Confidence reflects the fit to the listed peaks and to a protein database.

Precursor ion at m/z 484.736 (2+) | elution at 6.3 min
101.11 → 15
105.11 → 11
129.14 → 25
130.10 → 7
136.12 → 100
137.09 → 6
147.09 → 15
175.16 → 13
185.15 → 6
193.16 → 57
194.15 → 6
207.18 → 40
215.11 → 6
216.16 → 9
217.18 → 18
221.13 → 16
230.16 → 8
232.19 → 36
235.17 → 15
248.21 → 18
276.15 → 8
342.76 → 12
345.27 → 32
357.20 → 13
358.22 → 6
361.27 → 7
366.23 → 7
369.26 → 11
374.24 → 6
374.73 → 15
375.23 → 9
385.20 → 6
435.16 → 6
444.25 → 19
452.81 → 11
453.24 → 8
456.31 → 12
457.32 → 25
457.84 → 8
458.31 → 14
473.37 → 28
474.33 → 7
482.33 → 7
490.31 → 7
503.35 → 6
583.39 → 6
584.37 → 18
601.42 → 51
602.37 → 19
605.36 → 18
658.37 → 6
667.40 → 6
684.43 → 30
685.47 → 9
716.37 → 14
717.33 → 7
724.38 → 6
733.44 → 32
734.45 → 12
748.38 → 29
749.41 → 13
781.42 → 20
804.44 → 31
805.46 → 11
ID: GYM(ox)QQIGR (99%)
Modified residues: oxidation on M3
Molecular formula: C40H65N13O13S
Calculated monoisotopic mass: 967.4546 Da
Intensity explained: 43%
Cleavages seen: 6 of 7
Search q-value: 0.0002
Protein match: Multifunctional fusion protein (rpo1C, A9A460)
Protein positions: 1191-1198
Taxon: Nitrosopumilus maritimus
Residues whose order the peaks leave open: G1-Y2
Identified fragments: 175.16 y1 +R; 232.19 y2 +G; 345.27 y3 +I; 473.37 y4 +Q; 601.42 y5 +Q; 748.38 y6 +M(ox); 374.73 y6^2+; 221.13 b2 +GY; 215.11 y2-17; 583.39 y5-18; 584.37 y5-17; 193.16 a2; 456.31 y4-17 or y7^2+; 136.12 imm(Y); 474.33 y4 isotope; 602.37 y5 isotope; 749.41 y6 isotope

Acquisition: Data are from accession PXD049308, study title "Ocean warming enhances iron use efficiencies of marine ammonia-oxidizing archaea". Taxonomy: Nitrosopumilus maritimus SCM1. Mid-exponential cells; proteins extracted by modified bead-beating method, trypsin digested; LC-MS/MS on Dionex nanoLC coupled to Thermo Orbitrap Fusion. Digested with trypsin. The mass spectrometer used for acquisition was Orbitrap Fusion. Fragment tolerance: 0.5 m/z.